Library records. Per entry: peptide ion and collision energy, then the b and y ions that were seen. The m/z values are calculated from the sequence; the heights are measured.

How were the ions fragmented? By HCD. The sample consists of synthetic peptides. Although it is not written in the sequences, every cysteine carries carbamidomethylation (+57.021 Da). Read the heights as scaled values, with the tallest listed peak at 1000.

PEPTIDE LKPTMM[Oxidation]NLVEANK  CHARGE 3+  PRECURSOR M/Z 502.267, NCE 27
m/z 147.113 | rel 262 | ion y1
m/z 242.186 | rel 369 | ion b2
m/z 261.156 | rel 154 | ion y2
m/z 280.656 | rel 71 | ion y5++
m/z 332.193 | rel 249 | ion y3
m/z 416.706 | rel 139 | ion b7++
m/z 461.235 | rel 1000 | ion y4
m/z 473.248 | rel 106 | ion b8++
m/z 533.257 | rel 73 | ion y9++
m/z 560.304 | rel 859 | ion y5
m/z 632.307 | rel 815 | ion y11++
m/z 673.388 | rel 288 | ion y6
m/z 696.355 | rel 222 | ion y12++
m/z 718.363 | rel 51 | ion b6
m/z 787.431 | rel 167 | ion y7
m/z 832.406 | rel 234 | ion b7
m/z 945.490 | rel 168 | ion b8
m/z 1065.507 | rel 60 | ion y9

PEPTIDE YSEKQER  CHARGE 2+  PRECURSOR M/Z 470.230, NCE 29
m/z 175.119 | rel 293 | ion y1
m/z 251.103 | rel 214 | ion b2
m/z 280.661 | rel 75 | ion y4++
m/z 304.162 | rel 130 | ion y2
m/z 345.182 | rel 74 | ion y5++
m/z 388.698 | rel 1000 | ion y6++
m/z 432.220 | rel 457 | ion y3
m/z 560.315 | rel 445 | ion y4
m/z 689.358 | rel 547 | ion y5
m/z 776.390 | rel 492 | ion y6

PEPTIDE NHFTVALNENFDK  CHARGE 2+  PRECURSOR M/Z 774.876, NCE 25
m/z 147.113 | rel 88 | ion y1
m/z 252.109 | rel 1000 | ion b2
m/z 262.140 | rel 65 | ion y2
m/z 399.178 | rel 488 | ion b3
m/z 409.208 | rel 60 | ion y3
m/z 500.225 | rel 162 | ion b4
m/z 523.251 | rel 75 | ion y4
m/z 599.294 | rel 118 | ion b5
m/z 652.294 | rel 64 | ion y5
m/z 670.331 | rel 125 | ion b6
m/z 717.854 | rel 232 | ion y12++
m/z 783.415 | rel 100 | ion b7
m/z 879.421 | rel 187 | ion y7
m/z 897.458 | rel 24 | ion b8
m/z 950.458 | rel 565 | ion y8
m/z 1026.500 | rel 25 | ion b9
m/z 1049.526 | rel 274 | ion y9
m/z 1150.574 | rel 638 | ion y10
m/z 1287.612 | rel 25 | ion b11
m/z 1297.642 | rel 682 | ion y11
m/z 1402.639 | rel 30 | ion b12

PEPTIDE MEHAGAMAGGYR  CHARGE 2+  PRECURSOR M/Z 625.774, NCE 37
m/z 175.119 | rel 174 | ion y1
m/z 261.090 | rel 31 | ion b2
m/z 338.182 | rel 10 | ion y2
m/z 395.204 | rel 15 | ion y3
m/z 398.149 | rel 387 | ion b3
m/z 452.225 | rel 64 | ion y4
m/z 469.186 | rel 32 | ion b4
m/z 495.732 | rel 228 | ion y10++
m/z 523.262 | rel 129 | ion y5
m/z 526.208 | rel 25 | ion b5
m/z 560.254 | rel 11 | ion y11++
m/z 597.245 | rel 33 | ion b6
m/z 654.303 | rel 162 | ion y6
m/z 725.340 | rel 136 | ion y7
m/z 728.285 | rel 15 | ion b7
m/z 782.361 | rel 946 | ion y8
m/z 853.398 | rel 1000 | ion y9
m/z 913.365 | rel 9 | ion b10
m/z 990.457 | rel 122 | ion y10
m/z 1119.500 | rel 34 | ion y11